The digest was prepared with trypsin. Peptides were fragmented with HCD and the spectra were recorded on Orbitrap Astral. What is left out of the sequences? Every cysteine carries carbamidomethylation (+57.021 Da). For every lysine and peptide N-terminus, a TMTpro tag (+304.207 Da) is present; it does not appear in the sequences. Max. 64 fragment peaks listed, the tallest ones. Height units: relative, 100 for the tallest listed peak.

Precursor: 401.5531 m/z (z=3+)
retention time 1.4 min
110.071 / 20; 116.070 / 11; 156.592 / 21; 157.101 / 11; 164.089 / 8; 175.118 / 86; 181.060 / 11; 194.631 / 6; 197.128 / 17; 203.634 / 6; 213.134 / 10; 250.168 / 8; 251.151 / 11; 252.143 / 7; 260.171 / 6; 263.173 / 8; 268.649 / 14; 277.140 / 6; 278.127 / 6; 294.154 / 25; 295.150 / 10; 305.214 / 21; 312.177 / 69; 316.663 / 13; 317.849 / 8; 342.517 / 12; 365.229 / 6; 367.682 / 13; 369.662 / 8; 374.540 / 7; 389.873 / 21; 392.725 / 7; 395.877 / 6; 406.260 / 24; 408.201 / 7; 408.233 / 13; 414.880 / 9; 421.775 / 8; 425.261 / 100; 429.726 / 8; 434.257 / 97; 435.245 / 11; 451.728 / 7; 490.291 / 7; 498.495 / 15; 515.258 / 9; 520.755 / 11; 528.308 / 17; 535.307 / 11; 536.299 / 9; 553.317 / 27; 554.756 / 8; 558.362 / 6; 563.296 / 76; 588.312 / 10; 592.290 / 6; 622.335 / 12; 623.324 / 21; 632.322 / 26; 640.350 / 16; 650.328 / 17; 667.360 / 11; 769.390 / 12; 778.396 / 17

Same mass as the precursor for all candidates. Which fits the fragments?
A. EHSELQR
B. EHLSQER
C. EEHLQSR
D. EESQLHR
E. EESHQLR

Candidate D.

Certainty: 99%
Fragment assignments:
425.261: y3
434.257: b1
175.118: y1
563.296: b2
312.177: y2
553.317: y4
632.322: b3-H2O
406.260: a1
305.214: intact tag
623.324: y5-NH3
156.592: y2++
110.071: imm. H
778.396: b4
650.328: b3
640.350: y5
268.649: y4-NH3++
408.233: y3-NH3
622.335: a3
769.390: y6
251.151: int(LH)
535.307: a2
295.150: y2-NH3
213.134: y3++
395.877: prec-NH3+++